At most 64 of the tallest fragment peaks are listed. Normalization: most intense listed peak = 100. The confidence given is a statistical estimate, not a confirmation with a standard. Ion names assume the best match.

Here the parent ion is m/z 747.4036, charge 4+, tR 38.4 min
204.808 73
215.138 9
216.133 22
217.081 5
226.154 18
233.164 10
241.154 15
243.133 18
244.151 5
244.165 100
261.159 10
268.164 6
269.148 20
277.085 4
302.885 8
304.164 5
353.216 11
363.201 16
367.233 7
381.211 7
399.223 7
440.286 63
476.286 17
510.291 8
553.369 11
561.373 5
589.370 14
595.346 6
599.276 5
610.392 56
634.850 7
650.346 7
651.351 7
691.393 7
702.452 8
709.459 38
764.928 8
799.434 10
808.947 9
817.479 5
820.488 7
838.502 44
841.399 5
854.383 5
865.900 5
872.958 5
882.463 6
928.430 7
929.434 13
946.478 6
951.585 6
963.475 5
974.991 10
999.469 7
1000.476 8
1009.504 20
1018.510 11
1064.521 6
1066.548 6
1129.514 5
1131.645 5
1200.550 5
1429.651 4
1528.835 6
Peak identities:
215.138: int IE-CO
216.133: b2+
226.154: y2-H2O+
233.164: int FI-CO
243.133: int IE
244.165: y2+
261.159: int FI
268.164: int GIP
277.085: int M(ox)E
363.201: b3+
367.233: int VGIP
399.223: int IEVG
440.286: y4+
476.286: b4+
510.291: b13+++
553.369: y5+
561.373: a5+
589.370: b5+
610.392: y6+
634.850: b11++
691.393: b12++
702.452: b6+
709.459: y7+
764.928: b13++
799.434: b14-H2O++
817.479: b7+
820.488: y8-H2O+
838.502: y8+
872.958: b15-H2O++
946.478: b16++
951.585: y9+
974.991: b17++
1009.504: b18-H2O++
1018.510: b18++
1066.548: b19-NH3++
1131.645: b10+
1528.835: b13+
Rank 1: SKFILLDNTVHLFSM(ox)EGSIEVGIPVPK [very high]
Modified residues: oxidation on M15
Formula: C137H220N32O40S
Calculated monoisotopic mass: 2985.5885 Da
Error: -1.1 ppm
Intensity explained: 70%
Cleavages seen: 19 of 26
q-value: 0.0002
Protein: Methylcrotonoyl-CoA carboxylase subunit alpha, mitochondrial (Mccc1, Q99MR8)
Observed mass: 2985.585 Da
Order taken from the database: S1-K2, N8-V10, S14-E16, P24-V25, P26-K27

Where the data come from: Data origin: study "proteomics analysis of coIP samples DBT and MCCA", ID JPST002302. The sample originates from Mus musculus. Conditions of this sample: genotype: wild type; treatment: anti-MCCA antibody pull-down. Proteins were digested with trypsin. MS/MS on Q Exactive, fragmentation by HCD.